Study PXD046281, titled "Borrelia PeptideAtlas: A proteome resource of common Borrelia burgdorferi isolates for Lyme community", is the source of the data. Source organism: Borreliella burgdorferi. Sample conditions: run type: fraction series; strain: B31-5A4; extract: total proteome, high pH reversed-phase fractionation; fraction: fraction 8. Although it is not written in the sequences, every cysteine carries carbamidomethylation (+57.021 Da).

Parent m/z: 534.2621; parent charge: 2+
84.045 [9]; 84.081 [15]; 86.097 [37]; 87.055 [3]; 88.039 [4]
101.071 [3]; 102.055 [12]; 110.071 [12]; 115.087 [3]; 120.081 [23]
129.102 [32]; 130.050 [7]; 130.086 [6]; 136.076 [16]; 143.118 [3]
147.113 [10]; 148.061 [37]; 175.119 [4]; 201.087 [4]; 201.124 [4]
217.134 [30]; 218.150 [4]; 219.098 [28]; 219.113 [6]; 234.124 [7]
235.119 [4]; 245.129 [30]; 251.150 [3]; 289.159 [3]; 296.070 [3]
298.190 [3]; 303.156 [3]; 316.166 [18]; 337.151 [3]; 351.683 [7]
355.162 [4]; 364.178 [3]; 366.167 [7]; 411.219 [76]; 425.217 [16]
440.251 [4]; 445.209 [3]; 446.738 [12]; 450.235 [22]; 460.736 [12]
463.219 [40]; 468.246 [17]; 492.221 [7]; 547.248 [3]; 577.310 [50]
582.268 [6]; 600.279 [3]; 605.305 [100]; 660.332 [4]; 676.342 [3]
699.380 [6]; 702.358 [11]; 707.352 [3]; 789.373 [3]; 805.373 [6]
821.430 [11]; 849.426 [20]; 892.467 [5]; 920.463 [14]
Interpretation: unidentified
Neutral mass: 1066.510 Da